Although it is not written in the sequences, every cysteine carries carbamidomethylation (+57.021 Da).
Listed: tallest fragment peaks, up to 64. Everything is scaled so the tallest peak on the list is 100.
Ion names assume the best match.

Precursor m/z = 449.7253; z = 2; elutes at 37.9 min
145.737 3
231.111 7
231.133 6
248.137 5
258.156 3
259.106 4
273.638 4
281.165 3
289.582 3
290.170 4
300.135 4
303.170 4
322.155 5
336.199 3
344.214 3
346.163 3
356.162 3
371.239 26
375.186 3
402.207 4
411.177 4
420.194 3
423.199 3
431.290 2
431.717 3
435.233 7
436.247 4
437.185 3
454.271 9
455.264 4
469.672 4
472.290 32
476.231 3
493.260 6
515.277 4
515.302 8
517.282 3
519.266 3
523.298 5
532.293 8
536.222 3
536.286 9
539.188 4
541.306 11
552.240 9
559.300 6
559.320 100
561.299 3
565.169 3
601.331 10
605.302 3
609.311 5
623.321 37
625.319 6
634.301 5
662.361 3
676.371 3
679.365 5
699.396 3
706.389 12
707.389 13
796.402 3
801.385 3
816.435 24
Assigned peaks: 322.16 y2 +M(+15.99)R; 435.23 y3 +L; 536.29 y4 +T; 623.32 y5 +S; 258.16 y2-CH4SO; 371.24 y3-CH4SO; 472.29 y4-CH4SO; 519.27 y4-NH3; 559.32 y5-CH4SO; 605.30 y5-H2O; 706.39 y6-CH4SO; 259.11 b2-NH3; 248.14 a2
Peptide: QFSTLM(+15.99)R
Assignment confidence: 90%
Modified residues: oxidation on M6; Formula: C38H63N11O12S; Calculated mass: 897.4378 Da; Precursor error: -2.0 ppm; Cleavages seen: 4 of 6; Organism: Schizosaccharomyces pombe; Neutral mass: 897.436 Da

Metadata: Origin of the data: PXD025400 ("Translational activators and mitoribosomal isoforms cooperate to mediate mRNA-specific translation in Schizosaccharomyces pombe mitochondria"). The biological material was derived from Schizosaccharomyces pombe 927. Experimental condition: material: mitochondria; extract: anti-cMyc immunoprecipitate. The digestion used trypsin. Instrument used: timsTOF Pro.